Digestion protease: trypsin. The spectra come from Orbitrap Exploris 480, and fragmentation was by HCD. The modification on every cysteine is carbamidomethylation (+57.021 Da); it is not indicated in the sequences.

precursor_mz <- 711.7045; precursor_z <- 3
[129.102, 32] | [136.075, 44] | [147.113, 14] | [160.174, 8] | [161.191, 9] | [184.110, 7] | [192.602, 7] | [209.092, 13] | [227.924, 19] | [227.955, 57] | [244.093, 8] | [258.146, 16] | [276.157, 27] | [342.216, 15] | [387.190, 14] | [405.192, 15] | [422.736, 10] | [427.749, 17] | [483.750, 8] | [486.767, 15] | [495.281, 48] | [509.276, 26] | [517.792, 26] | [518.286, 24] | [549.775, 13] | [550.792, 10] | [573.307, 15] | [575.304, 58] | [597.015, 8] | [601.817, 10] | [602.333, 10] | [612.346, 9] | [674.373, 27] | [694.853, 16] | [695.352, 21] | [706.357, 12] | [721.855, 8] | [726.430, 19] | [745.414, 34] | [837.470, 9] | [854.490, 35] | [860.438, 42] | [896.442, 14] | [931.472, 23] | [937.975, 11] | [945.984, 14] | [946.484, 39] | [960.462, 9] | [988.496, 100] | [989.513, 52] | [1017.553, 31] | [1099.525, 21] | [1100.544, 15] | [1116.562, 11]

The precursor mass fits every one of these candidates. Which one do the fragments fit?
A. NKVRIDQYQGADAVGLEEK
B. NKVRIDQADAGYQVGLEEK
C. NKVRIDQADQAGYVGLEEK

Result: A, NKVRIDQYQGADAVGLEEK. How many b and y ions match? 22 for A, 12 for B and 12 for C.

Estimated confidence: high, 99%
Peak identities:
  988.50 y10
  575.30 y5
  136.08 Imm-Y
  860.44 y8
  854.49 b7
  745.41 y7
  129.10 y1-H2O
  1017.55 b8
  276.16 y2
  674.37 y6
  509.28 b8++
  518.29 y4
  931.47 y9
  1099.53 y11-NH3
  695.35 b12++ M+1
  726.43 b6
  427.75 b7++
  258.15 y2-H2O
  694.85 b12++
  405.19 y3
  342.22 b3
  573.31 b9++
  387.19 y3-H2O
  945.98 y17++
  896.44 y16++
  147.11 y1
  549.78 y11-H2O++
  1116.56 y11
  601.82 b10++
  837.47 b7-NH3
  721.86 b13-NH3++
  244.09 DQ internal